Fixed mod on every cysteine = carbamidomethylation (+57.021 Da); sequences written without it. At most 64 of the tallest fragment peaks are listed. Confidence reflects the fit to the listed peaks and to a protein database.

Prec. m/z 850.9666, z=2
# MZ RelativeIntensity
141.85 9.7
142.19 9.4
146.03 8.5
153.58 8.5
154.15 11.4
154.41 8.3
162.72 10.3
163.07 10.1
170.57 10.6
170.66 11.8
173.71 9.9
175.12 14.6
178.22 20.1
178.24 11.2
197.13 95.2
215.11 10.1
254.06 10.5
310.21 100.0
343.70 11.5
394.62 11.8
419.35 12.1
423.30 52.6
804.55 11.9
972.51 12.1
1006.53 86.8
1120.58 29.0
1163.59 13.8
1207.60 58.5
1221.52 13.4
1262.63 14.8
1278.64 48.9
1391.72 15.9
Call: (+26.02)-IGLLASNPELYSNKR [strong]
Mods: an acetaldehyde adduct on the N-terminus
Matched intensity: 66%
Backbone bonds with an ion: 7 of 14
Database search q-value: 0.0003
From protein: Probable alpha-L-glutamate ligase (Fjoh_2582, A5FGR6)
Organism: Flavobacterium johnsoniae
Order taken from the database: I1-G2, P8-K14
Annotation:
175.12  y_1
1006.53  y_8
1120.58  y_9
1207.60  y_10
1278.64  y_11
1391.72  y_12
197.13  b_2
310.21  b_3
423.30  b_4

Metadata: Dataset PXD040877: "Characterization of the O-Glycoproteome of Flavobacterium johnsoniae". Source organism: Flavobacterium johnsoniae UW101. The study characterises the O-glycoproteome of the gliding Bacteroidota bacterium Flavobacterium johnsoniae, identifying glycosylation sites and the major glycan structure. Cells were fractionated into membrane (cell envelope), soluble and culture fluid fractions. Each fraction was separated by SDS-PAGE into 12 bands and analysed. enzyme=trypsin. The spectra were recorded on Orbitrap Fusion Lumos.